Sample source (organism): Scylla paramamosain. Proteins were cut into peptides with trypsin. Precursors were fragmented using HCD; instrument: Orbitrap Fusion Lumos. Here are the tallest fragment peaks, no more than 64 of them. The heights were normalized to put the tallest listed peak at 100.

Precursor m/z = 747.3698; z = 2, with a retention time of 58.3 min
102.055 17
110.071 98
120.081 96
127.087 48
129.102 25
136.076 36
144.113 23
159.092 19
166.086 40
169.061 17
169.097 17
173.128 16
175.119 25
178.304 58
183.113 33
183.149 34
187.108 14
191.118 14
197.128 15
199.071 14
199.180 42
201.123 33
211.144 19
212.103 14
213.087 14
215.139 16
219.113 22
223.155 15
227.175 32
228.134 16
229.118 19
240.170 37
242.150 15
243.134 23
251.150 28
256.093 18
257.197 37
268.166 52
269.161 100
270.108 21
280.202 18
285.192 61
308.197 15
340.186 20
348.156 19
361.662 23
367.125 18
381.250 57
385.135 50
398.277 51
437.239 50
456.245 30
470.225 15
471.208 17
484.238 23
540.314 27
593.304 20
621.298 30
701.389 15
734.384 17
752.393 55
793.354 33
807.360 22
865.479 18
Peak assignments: y1 (166.086); y6 (701.389); b2 (219.113); b3 (348.156); b7 (793.354); a2 (191.118); immonium E (102.055); immonium F (120.081)
Peptide: FAEVQM(ox)APPIEVF (tentative, 50%)
Observed mass: 1492.725 Da